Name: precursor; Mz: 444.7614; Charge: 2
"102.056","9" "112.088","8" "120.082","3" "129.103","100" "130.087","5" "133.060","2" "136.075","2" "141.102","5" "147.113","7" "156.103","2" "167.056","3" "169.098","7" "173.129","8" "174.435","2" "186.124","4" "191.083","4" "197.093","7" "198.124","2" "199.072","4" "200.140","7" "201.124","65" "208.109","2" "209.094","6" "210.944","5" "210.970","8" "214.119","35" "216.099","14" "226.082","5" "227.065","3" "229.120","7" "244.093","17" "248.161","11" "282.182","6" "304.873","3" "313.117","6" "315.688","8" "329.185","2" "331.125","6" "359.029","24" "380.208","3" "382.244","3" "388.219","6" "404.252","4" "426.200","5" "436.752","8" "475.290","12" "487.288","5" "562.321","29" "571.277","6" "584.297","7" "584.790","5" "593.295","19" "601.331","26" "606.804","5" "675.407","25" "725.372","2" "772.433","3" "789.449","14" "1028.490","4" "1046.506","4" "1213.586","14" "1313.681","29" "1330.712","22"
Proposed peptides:
1. VNISAGVTK [99%]
PTMs: none
Monoisotopic mass: 887.5076 Da
Share of listed intensity explained: 40%
Backbone bonds with an ion: 7 of 8
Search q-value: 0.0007
Source protein: Alanine--tRNA ligase (alaS, O34526)
Protein's organism: Bacillus subtilis
Order taken from the database: G6-V7
Ion assignments: y1-H2O 129.103; y1-NH3 130.087; y1 147.113; a2 186.124; b2-NH3 197.093; b2 214.119; int(SAG) 216.099; y2 248.161; int(ISAG) 329.185; y4 404.252; y5 475.290; y6 562.321; y7 675.407; y8 789.449

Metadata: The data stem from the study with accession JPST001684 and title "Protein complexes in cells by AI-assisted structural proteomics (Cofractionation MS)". The sample was obtained from Bacillus subtilis subsp. subtilis str. 168. Recorded for this sample: strain: 168. The protease used was trypsin. These spectra were measured on Q Exactive.